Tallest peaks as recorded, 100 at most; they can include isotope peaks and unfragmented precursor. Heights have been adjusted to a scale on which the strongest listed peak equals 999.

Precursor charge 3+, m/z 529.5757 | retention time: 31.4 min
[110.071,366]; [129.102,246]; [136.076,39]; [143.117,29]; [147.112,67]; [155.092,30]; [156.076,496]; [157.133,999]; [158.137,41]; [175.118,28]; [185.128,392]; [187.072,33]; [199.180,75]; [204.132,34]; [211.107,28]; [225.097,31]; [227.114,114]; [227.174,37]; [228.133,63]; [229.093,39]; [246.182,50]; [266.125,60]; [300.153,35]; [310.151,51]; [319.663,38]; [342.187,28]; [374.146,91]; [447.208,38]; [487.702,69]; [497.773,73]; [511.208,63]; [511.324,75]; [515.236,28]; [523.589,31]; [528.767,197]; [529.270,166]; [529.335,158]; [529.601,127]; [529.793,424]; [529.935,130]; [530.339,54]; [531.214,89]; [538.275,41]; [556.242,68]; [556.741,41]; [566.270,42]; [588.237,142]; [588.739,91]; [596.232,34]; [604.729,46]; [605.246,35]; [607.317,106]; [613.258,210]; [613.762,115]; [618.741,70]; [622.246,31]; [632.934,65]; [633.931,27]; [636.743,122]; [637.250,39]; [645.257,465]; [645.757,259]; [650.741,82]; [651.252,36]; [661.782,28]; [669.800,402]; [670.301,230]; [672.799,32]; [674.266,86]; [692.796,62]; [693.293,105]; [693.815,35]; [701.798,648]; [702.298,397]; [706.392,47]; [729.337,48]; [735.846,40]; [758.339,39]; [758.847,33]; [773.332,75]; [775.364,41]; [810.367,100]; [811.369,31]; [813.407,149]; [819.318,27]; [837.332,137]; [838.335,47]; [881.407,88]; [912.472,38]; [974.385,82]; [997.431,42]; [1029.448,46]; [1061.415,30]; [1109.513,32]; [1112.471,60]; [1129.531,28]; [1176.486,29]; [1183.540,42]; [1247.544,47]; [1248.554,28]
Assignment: ALLNNSHYYHM(ox)AH, 0.99
Modified residues: oxidation on M11 | Formula: C70H99N21O20S | Monoisotopic mass: 1585.7096 Da | Error: -2.7 ppm | Matched intensity: 64% | Backbone bonds with an ion: 12 of 12 | Protein: Dihydrolipoyl dehydrogenase, mitochondrial (DLD, P09622) | Protein's organism: Homo sapiens | Order not fixed by the main ion series: none
Peak identities: imm(H) = 110.071, imm(Y) = 136.076, y1 = 156.076, a2 = 157.133, a2 M+1 = 158.137, b2 = 185.128, int LL-CO = 199.180, int SH = 225.097, y2 = 227.114, int LL = 227.174, int LN = 228.133, int NN = 229.093, y3-CH4SO = 310.151, y3 = 374.146, y4-CH4SO = 447.208, y7++ = 487.702, y4 = 511.208, y8++ = 531.214, y9++ = 588.237, y9++ M+1 = 588.739, y10-CH4SO++ = 613.258, y10-CH4SO++ M+1 = 613.762, y10-NH3++ = 636.743, y10-NH3++ M+1 = 637.250, y10++ = 645.257, y10++ M+1 = 645.757, y11-CH4SO++ = 669.800, y11-CH4SO++ M+1 = 670.301, y5 = 674.266, y11-H2O++ = 692.796, y11-NH3++ = 693.293, y11++ = 701.798, y11++ M+1 = 702.298, y12++ = 758.339, y12++ M+1 = 758.847, y6-CH4SO = 773.332, y6 = 837.332, y6 M+1 = 838.335, y7 = 974.385, y8 = 1061.415

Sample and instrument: The sample analysed here came from Homo sapiens. Fragmentation = HCD.